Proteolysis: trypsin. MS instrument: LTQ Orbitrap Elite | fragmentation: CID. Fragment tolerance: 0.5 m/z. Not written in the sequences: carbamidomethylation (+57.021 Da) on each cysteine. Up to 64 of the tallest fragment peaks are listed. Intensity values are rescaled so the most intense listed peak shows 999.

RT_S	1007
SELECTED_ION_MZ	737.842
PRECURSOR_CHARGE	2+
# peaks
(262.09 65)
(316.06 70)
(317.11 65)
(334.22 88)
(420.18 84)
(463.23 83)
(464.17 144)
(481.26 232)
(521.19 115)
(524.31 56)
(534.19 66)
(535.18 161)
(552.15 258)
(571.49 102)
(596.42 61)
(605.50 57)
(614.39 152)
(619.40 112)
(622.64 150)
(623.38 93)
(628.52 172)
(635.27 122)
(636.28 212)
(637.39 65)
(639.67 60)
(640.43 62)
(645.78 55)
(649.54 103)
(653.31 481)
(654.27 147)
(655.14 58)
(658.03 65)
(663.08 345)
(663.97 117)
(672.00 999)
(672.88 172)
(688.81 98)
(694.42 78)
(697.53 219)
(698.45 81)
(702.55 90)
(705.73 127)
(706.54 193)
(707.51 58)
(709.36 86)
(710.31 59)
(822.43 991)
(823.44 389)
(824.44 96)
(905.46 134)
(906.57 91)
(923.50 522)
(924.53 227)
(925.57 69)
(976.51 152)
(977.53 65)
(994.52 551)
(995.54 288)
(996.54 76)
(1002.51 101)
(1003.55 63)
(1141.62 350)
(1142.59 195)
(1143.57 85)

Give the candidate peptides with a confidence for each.
#1 MVVQHNLTAM[Oxidation]NSN, 99%

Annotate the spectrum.
m/z 672.00: b12²⁺
m/z 822.43: b7
m/z 994.52: b9
m/z 923.50: b8
m/z 653.31: y6
m/z 823.44: b7 iso1
m/z 1141.62: b10
m/z 995.54: b9 iso1
m/z 552.15: y5
m/z 481.26: y4
m/z 924.53: b8 iso1
m/z 636.28: y6-NH3
m/z 1142.59: b10 iso1
m/z 628.52: b11²⁺
m/z 535.18: y5-NH3
m/z 976.51: b9-H2O
m/z 654.27: y6 iso1
m/z 464.17: y4-NH3
m/z 905.46: b8-H2O
m/z 635.27: y6-H2O
m/z 571.49: b10²⁺
m/z 906.57: b8-H2O iso1
m/z 334.22: y3
m/z 709.36: b6
m/z 463.23: y4-H2O
m/z 316.06: y3-H2O
m/z 534.19: y5-H2O
m/z 637.39: y6-NH3 iso1

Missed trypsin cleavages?
No missed sites.

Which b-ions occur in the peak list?
b6, b7, b8, b9, b10, b11 and b12.

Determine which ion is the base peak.
m/z: 672.00 | Ion: b12²⁺ | Description: the first 12 residues (MVVQHNLTAMNS), charge 2+

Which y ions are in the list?
y3, y4, y5 and y6.